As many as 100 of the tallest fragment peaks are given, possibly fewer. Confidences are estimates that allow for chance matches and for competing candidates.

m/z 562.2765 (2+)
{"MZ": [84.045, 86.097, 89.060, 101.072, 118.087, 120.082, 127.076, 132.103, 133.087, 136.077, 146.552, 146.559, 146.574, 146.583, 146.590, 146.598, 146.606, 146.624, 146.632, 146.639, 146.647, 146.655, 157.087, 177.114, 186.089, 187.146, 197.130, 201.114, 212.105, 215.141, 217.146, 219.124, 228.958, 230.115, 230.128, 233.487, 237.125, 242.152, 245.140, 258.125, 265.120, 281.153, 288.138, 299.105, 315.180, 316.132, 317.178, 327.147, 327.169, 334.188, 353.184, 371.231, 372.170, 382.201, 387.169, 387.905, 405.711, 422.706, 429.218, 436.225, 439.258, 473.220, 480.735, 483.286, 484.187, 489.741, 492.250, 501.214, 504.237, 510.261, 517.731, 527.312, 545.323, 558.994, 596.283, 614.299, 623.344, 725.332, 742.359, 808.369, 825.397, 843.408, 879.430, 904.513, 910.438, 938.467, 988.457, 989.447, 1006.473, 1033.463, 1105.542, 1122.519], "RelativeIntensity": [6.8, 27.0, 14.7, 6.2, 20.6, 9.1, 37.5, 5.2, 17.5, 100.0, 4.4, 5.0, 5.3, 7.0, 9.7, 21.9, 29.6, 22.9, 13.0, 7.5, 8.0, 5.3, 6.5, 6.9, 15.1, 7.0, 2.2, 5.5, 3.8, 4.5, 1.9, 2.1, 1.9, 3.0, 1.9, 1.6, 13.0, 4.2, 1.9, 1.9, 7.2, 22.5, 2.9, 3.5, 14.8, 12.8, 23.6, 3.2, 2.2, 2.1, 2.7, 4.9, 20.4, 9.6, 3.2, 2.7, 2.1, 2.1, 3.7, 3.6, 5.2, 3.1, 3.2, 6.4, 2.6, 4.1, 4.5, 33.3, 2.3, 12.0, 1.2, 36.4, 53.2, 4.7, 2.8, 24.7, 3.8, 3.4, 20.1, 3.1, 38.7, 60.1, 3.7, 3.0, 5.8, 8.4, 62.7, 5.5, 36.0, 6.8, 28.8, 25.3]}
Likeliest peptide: NAWEIQTYV - confident
Elemental formula: C52H74N12O16
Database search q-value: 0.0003
Protein match: Rho guanine nucleotide exchange factor TIAM2 (TIAM2, Q8IVF5)
Position in protein: 806-814
Taxon: Homo sapiens
Observed mass: 1122.538 Da
Residues whose order the peaks leave open: N1-A2
Annotation:
ion	m/z
imm. E-H2O	84.045
imm. L/I	86.097
imm. Q	101.072
y1	118.087
imm. Y	136.077
b2	186.089
int QT-H2O	212.105
int QT	230.115
int TY-CO	237.125
int IQ	242.152
int AW	258.125
int TY	265.120
y2	281.153
int WE-CO	288.138
int WE	316.132
b3	372.170
y3	382.201
int AWE	387.169
int WEI	429.218
a4	473.220
b4-NH3	484.187
y4-H2O	492.250
b4	501.214
y4	510.261
b5-H2O	596.283
b5	614.299
y5	623.344
b6-NH3	725.332
b6	742.359
b7-H2O	825.397
b7	843.408
y7	938.467
b8-H2O	988.457
b8-NH3	989.447
b8	1006.473

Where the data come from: Species sampled: Homo sapiens. Protease: none. The mass spectrometer was Orbitrap Fusion.